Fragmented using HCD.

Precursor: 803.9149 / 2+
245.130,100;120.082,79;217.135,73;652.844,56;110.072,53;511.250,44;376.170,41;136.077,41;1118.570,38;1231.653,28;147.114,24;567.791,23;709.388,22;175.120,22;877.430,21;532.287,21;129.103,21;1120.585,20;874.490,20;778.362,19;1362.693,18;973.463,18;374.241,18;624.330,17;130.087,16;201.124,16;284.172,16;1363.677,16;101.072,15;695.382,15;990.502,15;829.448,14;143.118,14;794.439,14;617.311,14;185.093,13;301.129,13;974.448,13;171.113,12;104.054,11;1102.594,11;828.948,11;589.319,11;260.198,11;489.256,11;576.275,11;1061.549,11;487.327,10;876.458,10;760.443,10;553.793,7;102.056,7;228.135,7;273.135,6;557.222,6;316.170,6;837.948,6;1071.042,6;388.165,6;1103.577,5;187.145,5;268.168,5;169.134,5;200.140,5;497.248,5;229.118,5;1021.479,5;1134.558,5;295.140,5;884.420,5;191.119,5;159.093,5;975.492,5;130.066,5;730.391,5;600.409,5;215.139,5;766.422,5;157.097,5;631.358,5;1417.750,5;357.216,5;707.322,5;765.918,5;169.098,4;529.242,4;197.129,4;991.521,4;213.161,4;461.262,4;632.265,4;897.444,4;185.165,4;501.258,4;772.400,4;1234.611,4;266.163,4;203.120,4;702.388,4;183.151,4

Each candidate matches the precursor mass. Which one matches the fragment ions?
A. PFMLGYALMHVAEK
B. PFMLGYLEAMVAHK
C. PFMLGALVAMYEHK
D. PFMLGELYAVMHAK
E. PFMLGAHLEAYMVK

PFMLGALVAMYEHK (C).

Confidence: 99%
Explained peaks: 102.056: imm(E) | 104.054: imm(M) | 110.072: imm(H) | 120.082: imm(F) | 129.103: y1-H2O | 130.087: y1-NH3 | 136.077: imm(Y) | 143.118: LG-CO internal | 147.114: y1 | 171.113: LG internal | 185.165: LV-CO internal | 213.161: LV internal | 217.135: a2 | 245.130: b2 | 266.163: y2-H2O | 284.172: y2 | 376.170: b3 | 461.262: a4 | 489.256: b4 | 576.275: y4 | 589.319: a6 | 617.311: b6 | 707.322: y5 | 730.391: b7 | 778.362: y6 | 829.448: b8 | 877.430: y7 | 973.463: y8-NH3 | 990.502: y8 | 1061.549: y9 | 1118.570: y10 | 1231.653: y11 | 1362.693: y12